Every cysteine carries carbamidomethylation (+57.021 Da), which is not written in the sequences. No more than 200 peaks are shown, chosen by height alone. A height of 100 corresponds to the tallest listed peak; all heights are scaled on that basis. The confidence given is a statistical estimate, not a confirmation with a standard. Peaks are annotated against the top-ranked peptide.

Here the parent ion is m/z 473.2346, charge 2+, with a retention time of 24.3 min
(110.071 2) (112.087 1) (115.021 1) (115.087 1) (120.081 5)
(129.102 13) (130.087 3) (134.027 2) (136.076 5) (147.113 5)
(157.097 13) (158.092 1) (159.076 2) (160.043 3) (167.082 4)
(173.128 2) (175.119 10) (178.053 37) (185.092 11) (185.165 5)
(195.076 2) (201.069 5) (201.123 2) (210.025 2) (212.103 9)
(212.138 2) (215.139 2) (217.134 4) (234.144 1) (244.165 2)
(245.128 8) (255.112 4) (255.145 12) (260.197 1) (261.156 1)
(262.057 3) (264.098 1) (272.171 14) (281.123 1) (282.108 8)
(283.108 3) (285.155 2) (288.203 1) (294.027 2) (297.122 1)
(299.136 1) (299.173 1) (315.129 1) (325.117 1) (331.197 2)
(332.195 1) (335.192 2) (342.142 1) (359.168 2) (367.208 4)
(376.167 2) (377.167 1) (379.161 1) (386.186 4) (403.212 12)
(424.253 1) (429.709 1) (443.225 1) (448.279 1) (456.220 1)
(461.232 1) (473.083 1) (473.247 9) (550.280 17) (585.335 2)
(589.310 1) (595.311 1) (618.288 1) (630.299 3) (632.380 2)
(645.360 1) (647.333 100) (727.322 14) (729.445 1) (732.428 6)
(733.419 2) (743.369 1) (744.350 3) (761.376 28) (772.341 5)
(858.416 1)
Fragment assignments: y1 +R = 175.119; y2 +P = 272.171; y3 +M = 403.212; y4 +F = 550.280; y5 +P = 647.333; y6 +N = 761.376; b2 +SP = 185.092; b3 +N = 299.136; y1-NH3 = 158.092; y2-NH3 = 255.145; y3-NH3 = 386.186; y6-NH3 = 744.350; b2-H2O = 167.082; b3-H2O = 281.123; b3-NH3 = 282.108; b4-NH3 = 379.161; a2 = 157.097; internal PN = 212.103; internal PF-CO = 217.134; internal PF = 245.128; internal PFM = 376.167; imm. R-NH3 = 112.087; imm. F = 120.081; b3-NH3 M+1 = 283.108; internal PFM M+1 = 377.167
Peptide: SPNPFMPR (prob. 0.99)
Mods: none; Intensity explained: 61%; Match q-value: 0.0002; From protein: Carboxylic ester hydrolase (LOC409171, A0A7M7R6Z5); Protein positions: 290-297; Observed mass: 944.455 Da; Stretches of unproven order: S1-P2

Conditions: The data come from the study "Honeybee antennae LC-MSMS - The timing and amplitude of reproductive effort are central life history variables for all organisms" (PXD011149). The sample was taken from Apis mellifera. Protease used: trypsin. Recorded on Q Exactive.